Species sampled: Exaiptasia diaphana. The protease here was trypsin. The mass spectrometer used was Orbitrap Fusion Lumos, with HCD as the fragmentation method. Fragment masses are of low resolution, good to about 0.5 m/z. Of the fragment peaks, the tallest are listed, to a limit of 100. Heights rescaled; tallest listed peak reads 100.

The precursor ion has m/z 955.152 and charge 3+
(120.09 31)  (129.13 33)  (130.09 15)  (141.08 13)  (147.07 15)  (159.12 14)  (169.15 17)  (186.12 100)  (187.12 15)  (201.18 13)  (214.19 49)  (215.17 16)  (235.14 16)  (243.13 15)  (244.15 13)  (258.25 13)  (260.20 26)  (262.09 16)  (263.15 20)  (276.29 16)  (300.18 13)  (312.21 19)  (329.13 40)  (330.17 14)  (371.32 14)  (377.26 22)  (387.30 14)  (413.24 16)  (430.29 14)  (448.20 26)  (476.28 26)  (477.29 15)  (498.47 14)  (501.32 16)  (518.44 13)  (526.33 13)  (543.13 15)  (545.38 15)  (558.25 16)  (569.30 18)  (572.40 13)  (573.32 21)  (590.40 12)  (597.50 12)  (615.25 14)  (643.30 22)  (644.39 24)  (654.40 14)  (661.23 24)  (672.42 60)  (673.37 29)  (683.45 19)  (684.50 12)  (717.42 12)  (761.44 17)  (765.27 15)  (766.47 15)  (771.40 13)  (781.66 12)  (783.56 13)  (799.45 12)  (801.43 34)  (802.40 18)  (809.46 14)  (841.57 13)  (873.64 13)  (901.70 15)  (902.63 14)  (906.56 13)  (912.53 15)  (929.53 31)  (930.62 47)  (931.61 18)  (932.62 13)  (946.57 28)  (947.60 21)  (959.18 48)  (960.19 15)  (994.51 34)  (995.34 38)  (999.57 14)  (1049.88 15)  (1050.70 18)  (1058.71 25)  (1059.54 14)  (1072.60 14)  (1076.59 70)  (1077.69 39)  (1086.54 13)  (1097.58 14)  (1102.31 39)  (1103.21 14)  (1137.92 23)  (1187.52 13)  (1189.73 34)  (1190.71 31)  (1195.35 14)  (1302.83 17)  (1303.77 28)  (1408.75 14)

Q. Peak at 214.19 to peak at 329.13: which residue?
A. Spacing 114.94 -> aspartate (D), residue mass 115.03.

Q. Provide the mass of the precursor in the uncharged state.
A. 2862.434 Da [(m/z − 1.00728) × 3].

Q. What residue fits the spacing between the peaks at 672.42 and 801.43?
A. The gap amounts to 129.01; the matching residue is glutamate (E) at residue mass 129.04.

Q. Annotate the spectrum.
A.
* 147.07 = y1
* 260.20 = y2
* 476.28 = y4
* 672.42 = y6
* 801.43 = y7
* 929.53 = y8
* 1076.59 = y9
* 1189.73 = y10
* 809.46 = y14++
* 930.62 = y17++
* 959.18 = y18++
* 994.51 = y19++
* 1058.71 = y20++
* 1102.31 = y21++
* 1137.92 = y22++
* 214.19 = b2
* 329.13 = b3
* 661.23 = b6
* 129.13 = y1-H2O
* 243.13 = y2-NH3
* 654.40 = y6-H2O
* 912.53 = y8-NH3
* 643.30 = b6-H2O
* 186.12 = a2
* 448.20 = a4
* 1302.83 = y11 or b25++
* 120.09 = imm(F)
* 673.37 = y6 isotope
* 802.40 = y7 isotope
* 1077.69 = y9 isotope
* 1190.71 = y10 isotope

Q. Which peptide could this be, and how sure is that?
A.
* NVDFNASQAGGNASDILIFKEPVSELK | 99%

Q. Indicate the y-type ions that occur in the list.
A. y1, y2, y4, y6, y7, y8, y9, y10, y14, y17, y18, y19, y20, y21 and y22.

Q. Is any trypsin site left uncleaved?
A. After K20; 1 in total.

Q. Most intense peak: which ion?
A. m/z 186.12 = a2; the first 2 residues (NV), charge 1+, minus CO.